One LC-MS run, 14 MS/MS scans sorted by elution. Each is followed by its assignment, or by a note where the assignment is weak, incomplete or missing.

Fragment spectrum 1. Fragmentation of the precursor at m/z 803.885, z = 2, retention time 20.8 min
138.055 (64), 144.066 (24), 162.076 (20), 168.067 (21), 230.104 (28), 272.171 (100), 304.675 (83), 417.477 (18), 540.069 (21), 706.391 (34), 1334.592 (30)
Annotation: -
Ranked matches: no reliable match
Precursor neutral mass: 1605.755 Da

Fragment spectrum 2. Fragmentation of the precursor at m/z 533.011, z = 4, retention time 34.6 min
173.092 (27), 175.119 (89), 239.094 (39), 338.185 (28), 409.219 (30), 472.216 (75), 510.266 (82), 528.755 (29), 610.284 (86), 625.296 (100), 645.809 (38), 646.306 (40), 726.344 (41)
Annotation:
- 175.119: y1+ +R
- 338.185: y2+ +Y
- 409.219: y3+ +A
- 510.266: y4+ +T
- 625.296: y5+ +D
- 726.344: y6+ +T
- 472.216: b7++
- 528.755: b8++ +I
- 610.284: b9++ +Y
- 645.809: b10++ +A
- 173.092: int(TA)
- 646.306: b10++ 13C
Ranked matches: {"[+42.0106]-RHEM[+15.9949]PPHIYAITDTAYR": "50%", "something else": "50%"}
Precursor neutral mass: 2128.015 Da

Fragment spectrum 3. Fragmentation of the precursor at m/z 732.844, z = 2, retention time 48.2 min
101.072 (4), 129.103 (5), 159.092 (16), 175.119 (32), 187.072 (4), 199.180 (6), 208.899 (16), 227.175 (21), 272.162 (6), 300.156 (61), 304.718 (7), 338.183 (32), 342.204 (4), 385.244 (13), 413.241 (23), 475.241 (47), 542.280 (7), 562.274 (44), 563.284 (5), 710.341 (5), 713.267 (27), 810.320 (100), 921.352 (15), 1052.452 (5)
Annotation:
- 175.119: y1+ +R
- 338.183: y2+ +Y
- 475.241: y3+ +H
- 562.274: y4+ +S
- 713.267: y5+ +C[+47.9847]
- 810.320: y6+ +P
- 1052.452: y8+ +LE
- 187.072: b2+ +AD
- 300.156: b3+ +L
- 413.241: b4+ +L
- 921.352: y7-H2O+
- 272.162: a3+
- 385.244: a4+
- 199.180: int(LL-CO)
- 227.175: int(LL)
- 342.204: int(DLL)
Ranked matches: {"ADLLLEPC[+47.9847]SHYR": "90%"}
Theoretical neutral mass: 1463.6715 Da | Source protein: Myosin-14 (MYH14, Q7Z406) | Precursor neutral mass: 1463.673 Da

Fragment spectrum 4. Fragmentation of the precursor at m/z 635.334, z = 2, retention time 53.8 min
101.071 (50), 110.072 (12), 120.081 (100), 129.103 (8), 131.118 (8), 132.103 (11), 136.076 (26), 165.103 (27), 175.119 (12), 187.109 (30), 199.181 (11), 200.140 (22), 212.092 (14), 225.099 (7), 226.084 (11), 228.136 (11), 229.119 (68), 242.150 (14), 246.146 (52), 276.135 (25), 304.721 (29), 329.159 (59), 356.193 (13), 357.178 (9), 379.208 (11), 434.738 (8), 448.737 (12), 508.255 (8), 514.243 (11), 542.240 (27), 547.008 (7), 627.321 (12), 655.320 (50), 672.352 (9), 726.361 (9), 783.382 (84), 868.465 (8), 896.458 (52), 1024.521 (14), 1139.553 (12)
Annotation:
- 132.103: y1+ +L
- 246.146: y2+ +N
- 276.135: b2+ +FQ
- 542.240: b4+ +EH
- 655.320: b5+ +L
- 783.382: b6+ +Q
- 896.458: b7+ +L
- 448.737: b7++
- 1024.521: b8+ +Q
- 228.136: y2-H2O+
- 229.119: y2-NH3+
- 356.193: y3-H2O+
- 357.178: y3-NH3+
- 514.243: a4+
- 242.150: int(LQ)
- 379.208: int(HLQ)
- 508.255: int(QEHL)
- 101.071: Q immonium
- 110.072: H immonium
- 120.081: F immonium
Ranked matches: {"FQEHLQLQNL": "99%"}
Theoretical neutral mass: 1268.6513 Da | Source protein: Clathrin heavy chain 1 (CLTC, Q00610) | Precursor neutral mass: 1268.653 Da

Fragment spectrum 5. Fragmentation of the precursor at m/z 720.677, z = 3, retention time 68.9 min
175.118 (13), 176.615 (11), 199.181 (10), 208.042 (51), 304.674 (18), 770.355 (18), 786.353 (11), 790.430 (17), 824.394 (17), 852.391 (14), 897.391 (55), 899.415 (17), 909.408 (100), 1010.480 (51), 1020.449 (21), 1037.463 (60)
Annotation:
- 175.118: y1+ +R
- 852.391: y7+
- 909.408: y8+ +G
- 1037.463: y9+ +Q
- 897.391: b7+
- 1010.480: b8+ +L
- 1020.449: y9-NH3+
Ranked matches: {"SFHSFYQLLQGGSEQM[+31.9898]LR": "35%", "something else": "65%"}
Precursor neutral mass: 2159.009 Da

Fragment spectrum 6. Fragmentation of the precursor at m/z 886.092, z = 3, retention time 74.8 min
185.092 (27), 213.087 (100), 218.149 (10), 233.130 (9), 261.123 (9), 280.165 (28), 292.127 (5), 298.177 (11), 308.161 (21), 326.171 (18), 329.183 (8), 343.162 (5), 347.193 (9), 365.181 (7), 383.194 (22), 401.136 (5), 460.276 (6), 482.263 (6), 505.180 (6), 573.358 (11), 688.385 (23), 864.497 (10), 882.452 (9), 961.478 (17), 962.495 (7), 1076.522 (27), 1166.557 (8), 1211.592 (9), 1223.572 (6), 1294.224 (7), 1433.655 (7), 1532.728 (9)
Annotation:
- 218.149: y2+ +AK
- 347.193: y3+ +E
- 460.276: y4+ +I
- 573.358: y5+ +L
- 688.385: y6+ +D
- 1076.522: y9+ +DC[+57.0215]I
- 1433.655: y12+ +DNQ
- 1532.728: y13+ +V
- 213.087: b2+ +[+26.0157]-EG
- 326.171: b3+ +L
- 383.194: b4+ +G
- 482.263: b5+ +V
- 961.478: b9+
- 329.183: y3-H2O+
- 308.161: b3-H2O+
- 365.181: b4-H2O+
- 185.092: a2+
- 298.177: a3+
- 343.162: int(VNE)
Ranked matches: {"[+26.0157]-EGLGVNEVHYVDNQDC[+57.0215]IDLIEAK": "90%"}
Theoretical neutral mass: 2655.2486 Da | Source protein: Unconventional myosin-VI (MYO6, Q9UM54) | Precursor neutral mass: 2655.254 Da

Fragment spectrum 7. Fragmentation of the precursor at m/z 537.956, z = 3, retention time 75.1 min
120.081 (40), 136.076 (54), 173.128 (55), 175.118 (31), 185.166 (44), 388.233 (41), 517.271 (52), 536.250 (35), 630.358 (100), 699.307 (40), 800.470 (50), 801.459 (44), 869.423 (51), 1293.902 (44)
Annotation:
- 175.118: y1+ +R
- 388.233: y3+ +NV
- 517.271: y4+ +E
- 630.358: y5+ +L
- 800.470: y7+ +GL
- 536.250: b4+
- 699.307: b5+ +Y
- 869.423: b7+ +LG
- 136.076: Y immonium
Ranked matches: {"[+42.0106]-HQVEYLGLLENVR": "80%", "something else": "20%"}
Precursor neutral mass: 1610.846 Da

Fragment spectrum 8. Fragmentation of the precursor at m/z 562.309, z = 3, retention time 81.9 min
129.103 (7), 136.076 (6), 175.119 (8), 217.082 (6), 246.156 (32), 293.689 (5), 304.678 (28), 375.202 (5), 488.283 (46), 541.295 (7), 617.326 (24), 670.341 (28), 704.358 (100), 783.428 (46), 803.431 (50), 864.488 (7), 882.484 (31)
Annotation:
- 175.119: y1+ +R
- 246.156: y2+ +A
- 375.202: y3+ +E
- 488.283: y4+ +L
- 617.326: y5+ +E
- 704.358: y6+ +S
- 803.431: y7+ +V
- 541.295: b4+
- 670.341: b5+ +E
- 783.428: b6+ +L
- 882.484: b7+ +V
- 864.488: b7-H2O+
- 217.082: int(SE)
Ranked matches: {"[+42.0106]-KQELELVVSELEAR": "65%", "something else": "35%"}
Precursor neutral mass: 1683.905 Da

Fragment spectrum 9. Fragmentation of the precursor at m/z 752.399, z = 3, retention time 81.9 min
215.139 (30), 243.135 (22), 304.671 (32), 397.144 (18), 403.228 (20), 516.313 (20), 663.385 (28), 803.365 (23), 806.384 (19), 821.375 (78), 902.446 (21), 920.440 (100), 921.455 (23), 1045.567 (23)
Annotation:
- 403.228: y3+ +DIR
- 821.375: y7+
- 920.440: y8+ +V
- 215.139: b2+ +TL
- 803.365: y7-H2O+
- 243.135: int(LE)
Ranked matches: {"TLLELLDM[+15.9949]KIFVDTDSDIR selected as M+2": "60%", "something else": "40%"}
Precursor neutral mass: 2254.175 Da (M+2 peak)

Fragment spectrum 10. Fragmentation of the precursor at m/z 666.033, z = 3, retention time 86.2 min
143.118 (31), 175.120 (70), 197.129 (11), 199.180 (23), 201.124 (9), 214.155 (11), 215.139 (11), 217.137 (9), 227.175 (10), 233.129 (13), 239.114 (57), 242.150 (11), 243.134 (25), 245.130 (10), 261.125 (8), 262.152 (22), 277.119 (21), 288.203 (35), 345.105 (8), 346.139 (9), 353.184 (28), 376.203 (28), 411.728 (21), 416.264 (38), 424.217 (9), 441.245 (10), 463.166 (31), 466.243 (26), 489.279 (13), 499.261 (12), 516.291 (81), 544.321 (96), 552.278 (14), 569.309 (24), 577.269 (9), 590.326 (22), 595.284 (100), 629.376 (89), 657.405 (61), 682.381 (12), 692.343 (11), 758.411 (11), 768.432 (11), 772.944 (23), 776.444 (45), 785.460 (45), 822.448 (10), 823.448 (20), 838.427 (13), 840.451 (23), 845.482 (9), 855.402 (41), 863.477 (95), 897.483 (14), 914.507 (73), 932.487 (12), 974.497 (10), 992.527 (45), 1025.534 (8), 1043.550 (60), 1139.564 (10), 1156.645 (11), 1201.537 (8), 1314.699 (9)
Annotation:
- 175.120: y1+ +R
- 288.203: y2+ +I
- 416.264: y3+ +Q
- 544.321: y4+ +Q
- 657.405: y5+ +L
- 785.460: y6+ +Q
- 914.507: y7+ +E
- 1043.550: y8+ +E
- 1156.645: y9+ +L
- 1314.699: y11+ +SA
- 242.150: b2+ +QI
- 441.245: b4+ +QA
- 569.309: b5+ +Q
- 682.381: b6+ +I
- 840.451: b8+ +SA
- 768.432: y6-NH3+
- 897.483: y7-NH3+
- 1025.534: y8-H2O+
- 353.184: b3-NH3+
- 424.217: b4-NH3+
- 552.278: b5-NH3+
- 822.448: b8-H2O+
- 214.155: a2+
Ranked matches: {"QIQAQISALEEQLQQIR": "99%"}
Theoretical neutral mass: 1995.0749 Da | Source protein: Keratin, type I cytoskeletal 10 (KRT10, P13645) | Precursor neutral mass: 1995.077 Da

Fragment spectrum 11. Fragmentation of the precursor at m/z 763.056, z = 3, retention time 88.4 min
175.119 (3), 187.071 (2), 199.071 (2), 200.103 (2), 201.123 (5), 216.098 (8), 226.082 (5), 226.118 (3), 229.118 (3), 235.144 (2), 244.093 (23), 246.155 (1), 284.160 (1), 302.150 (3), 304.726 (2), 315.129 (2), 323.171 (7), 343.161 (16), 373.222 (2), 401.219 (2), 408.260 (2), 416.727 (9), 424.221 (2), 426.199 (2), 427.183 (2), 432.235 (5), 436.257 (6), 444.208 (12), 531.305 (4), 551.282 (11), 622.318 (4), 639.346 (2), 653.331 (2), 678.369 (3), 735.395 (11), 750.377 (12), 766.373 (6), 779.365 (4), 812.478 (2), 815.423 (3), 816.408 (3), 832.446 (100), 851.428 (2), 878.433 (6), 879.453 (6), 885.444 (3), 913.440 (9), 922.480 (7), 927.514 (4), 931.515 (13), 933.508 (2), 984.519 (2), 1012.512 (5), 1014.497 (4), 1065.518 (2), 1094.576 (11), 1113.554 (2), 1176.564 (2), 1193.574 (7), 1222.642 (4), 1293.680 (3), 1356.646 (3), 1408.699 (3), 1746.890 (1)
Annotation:
- 175.119: y1+ +R
- 779.365: y6+
- 878.433: y7+ +V
- 1293.680: b12+
- 1408.699: b13+ +D
- 1012.512: y18-H2O++
Ranked matches: {"LMDAAELVKQPPDVTENPYR selected as M+1": "40%", "something else": "60%"}
Precursor neutral mass: 2286.146 Da (M+1 peak)

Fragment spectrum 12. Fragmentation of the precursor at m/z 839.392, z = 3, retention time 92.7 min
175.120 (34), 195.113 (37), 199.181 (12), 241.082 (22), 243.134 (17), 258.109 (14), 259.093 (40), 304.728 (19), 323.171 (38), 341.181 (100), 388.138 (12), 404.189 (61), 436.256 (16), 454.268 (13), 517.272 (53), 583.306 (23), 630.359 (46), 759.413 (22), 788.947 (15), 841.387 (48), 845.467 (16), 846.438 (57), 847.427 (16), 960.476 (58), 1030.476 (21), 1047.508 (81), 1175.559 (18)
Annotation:
- 175.120: y1+ +R
- 404.189: y3+ +ND
- 517.272: y4+ +L
- 630.359: y5+ +L
- 759.413: y6+ +E
- 846.438: y7+ +S
- 960.476: y8+ +N
- 1047.508: y9+ +S
- 1175.559: y10+ +Q
- 341.181: b3+ +[+42.0106]-LGQ
- 454.268: b4+ +L
- 583.306: b5+ +E
- 841.387: b7+ +EE
- 1030.476: y9-NH3+
- 195.113: b2-H2O+
- 323.171: b3-H2O+
- 436.256: b4-H2O+
- 241.082: int(EE-H2O)
- 243.134: int(LE)
- 258.109: int(EQ)
- 259.093: int(EE)
- 388.138: int(EEE)
Ranked matches: {"[+42.0106]-LGQLEEELEEEQSNSELLNDR": "85%", "something else": "15%"}
Theoretical neutral mass: 2515.1562 Da | Source protein: Myosin-14 (MYH14, Q7Z406) | Precursor neutral mass: 2515.154 Da

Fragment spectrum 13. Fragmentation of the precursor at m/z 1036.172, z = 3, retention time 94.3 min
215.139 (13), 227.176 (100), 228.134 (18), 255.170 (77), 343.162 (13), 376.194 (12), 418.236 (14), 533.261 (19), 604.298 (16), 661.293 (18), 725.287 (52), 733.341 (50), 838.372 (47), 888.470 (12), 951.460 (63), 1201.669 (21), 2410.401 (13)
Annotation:
- 376.194: y3+ +NSR
- 725.287: y6+ +SM[+15.9949]D
- 838.372: y7+ +L
- 951.460: y8+ +I
- 255.170: b2+ +[+42.0106]-VL
- 418.236: b3+ +Y
- 533.261: b4+ +D
- 604.298: b5+ +A
- 733.341: b6+ +E
- 661.293: y6-CH4SO+
- 227.176: a2+
Ranked matches: {"[+42.0106]-VLYDAEISQIHQSVTDTNVILSM[+15.9949]DNSR": "40%", "something else": "60%"}
Precursor neutral mass: 3105.494 Da

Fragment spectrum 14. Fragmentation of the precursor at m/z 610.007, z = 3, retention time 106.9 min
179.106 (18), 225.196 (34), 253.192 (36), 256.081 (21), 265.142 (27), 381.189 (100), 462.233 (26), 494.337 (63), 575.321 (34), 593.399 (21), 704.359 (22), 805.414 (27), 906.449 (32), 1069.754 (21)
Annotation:
- 462.233: y4+
- 575.321: y5+ +L
- 704.359: y6+ +E
- 805.414: y7+ +T
- 906.449: y8+ +T
- 253.192: b2+ +[+26.0157]-LL
- 494.337: b4+ +LQ
- 593.399: b5+ +V
- 225.196: a2+
Ranked matches: {"[+26.0157]-LLLQVESLTTELSAER": "90%"}
Theoretical neutral mass: 1826.9989 Da | Source protein: Myosin-14 (MYH14, Q7Z406) | Precursor neutral mass: 1826.999 Da

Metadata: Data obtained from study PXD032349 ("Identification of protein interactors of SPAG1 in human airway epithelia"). Taxonomy: Homo sapiens. The proteins underwent trypsin digestion. Acquisition details: instrument Q Exactive HF, fragmentation HCD.